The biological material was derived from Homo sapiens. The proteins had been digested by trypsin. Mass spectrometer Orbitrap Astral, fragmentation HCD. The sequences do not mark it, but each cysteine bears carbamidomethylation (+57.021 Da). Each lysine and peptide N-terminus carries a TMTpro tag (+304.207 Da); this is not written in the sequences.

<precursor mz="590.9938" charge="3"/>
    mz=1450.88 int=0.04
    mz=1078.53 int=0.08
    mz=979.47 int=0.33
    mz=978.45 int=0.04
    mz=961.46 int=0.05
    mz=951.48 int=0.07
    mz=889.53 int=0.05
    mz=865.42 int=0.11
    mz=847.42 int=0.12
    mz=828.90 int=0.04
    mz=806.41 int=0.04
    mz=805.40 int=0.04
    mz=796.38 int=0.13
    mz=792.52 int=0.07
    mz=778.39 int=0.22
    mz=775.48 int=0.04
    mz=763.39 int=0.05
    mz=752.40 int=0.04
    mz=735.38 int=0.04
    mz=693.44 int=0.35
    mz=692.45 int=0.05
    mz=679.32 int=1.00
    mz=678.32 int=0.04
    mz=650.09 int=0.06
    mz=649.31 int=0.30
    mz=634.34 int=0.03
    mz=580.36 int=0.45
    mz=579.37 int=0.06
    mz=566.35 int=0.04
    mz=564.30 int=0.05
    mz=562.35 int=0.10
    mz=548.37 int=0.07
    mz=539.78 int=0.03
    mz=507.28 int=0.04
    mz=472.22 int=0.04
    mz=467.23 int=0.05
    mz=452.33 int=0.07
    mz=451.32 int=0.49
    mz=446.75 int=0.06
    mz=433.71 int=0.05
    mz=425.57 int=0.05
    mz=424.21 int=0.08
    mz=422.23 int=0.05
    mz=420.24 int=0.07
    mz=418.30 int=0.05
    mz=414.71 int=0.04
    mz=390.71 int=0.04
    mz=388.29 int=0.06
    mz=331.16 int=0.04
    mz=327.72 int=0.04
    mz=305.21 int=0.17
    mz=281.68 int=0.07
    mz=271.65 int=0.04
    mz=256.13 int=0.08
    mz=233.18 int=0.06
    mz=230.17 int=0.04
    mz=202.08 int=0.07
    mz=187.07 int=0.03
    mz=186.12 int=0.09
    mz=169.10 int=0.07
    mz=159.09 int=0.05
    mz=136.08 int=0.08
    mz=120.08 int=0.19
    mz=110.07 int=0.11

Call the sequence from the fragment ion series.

In neutral form, the 3+ precursor at m/z 590.9938 has a mass of 1769.960 Da.

Beginning at water plus a proton (19.018), read the y ions from the C-terminus:
y1 451.32: +432.30 = K(+304.21)
y2 580.36: +129.04 = E
y3 693.44: +113.08 = L/I
y4 792.52: +99.08 = V
From the last y ion to the intact peptide (MH+): 978.45 = an open gap

Reading the b ions from the N-terminus, with a proton (1.007) as the start:
b1 420.24: +419.23 = D with the terminal +304.21
b2 507.28: +87.04 = S
b3 564.30: +57.02 = G
b4 679.32: +115.02 = D
b5 778.39: +99.07 = V
b6 865.42: +87.03 = S
b7 979.47: +114.05 = N
b8 1078.53: +99.06 = V
Step from the last b ion to MH+ less water: 674.43 = an open gap

Matched to DSGDVSNVIEK, 1769.966 Da calc. The ladders do not distinguish L from I.

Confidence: near certain
Annotated peaks:
202.08: internal SN
281.68: y2-H2O(2+)
305.21: whole tag
420.24: b1
451.32: y1
507.28: b2
562.35: y2-H2O
564.30: b3
580.36: y2
679.32: b4
693.44: y3
775.48: y4-NH3
778.39: b5
792.52: y4
847.42: b6-H2O
865.42: b6
889.53: y5-NH3
961.46: b7-H2O
979.47: b7
1078.53: b8